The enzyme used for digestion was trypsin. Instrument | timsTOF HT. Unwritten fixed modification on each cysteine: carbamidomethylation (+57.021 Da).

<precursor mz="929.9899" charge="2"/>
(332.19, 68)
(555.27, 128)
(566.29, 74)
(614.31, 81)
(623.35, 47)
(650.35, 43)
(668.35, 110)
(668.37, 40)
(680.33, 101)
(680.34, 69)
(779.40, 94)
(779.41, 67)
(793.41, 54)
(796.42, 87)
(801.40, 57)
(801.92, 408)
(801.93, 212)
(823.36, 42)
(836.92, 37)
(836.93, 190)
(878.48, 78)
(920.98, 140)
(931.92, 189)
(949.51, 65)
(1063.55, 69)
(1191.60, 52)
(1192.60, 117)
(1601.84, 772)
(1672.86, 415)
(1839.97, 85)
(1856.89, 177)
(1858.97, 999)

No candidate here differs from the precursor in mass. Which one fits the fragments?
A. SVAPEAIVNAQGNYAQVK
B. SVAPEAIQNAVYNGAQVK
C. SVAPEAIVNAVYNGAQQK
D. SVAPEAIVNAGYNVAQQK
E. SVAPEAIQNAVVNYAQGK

E, which is SVAPEAIQNAVVNYAQGK. Matched b and y ions per candidate: 7 for A, 11 for B, 6 for C, 6 for D and 14 for E.

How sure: 99%
Peaks accounted for: [(332.19, "y3"), (566.29, "y5"), (680.34, "y6"), (779.40, "y7"), (878.48, "y8"), (949.51, "y9"), (1063.55, "y10"), (1191.60, "y11"), (1601.84, "y15"), (1672.86, "y16"), (836.93, "y16^2"), (555.27, "b6"), (668.37, "b7"), (796.42, "b8"), (650.35, "b7-18"), (920.98, "parent-18^2"), (1858.97, "parent")]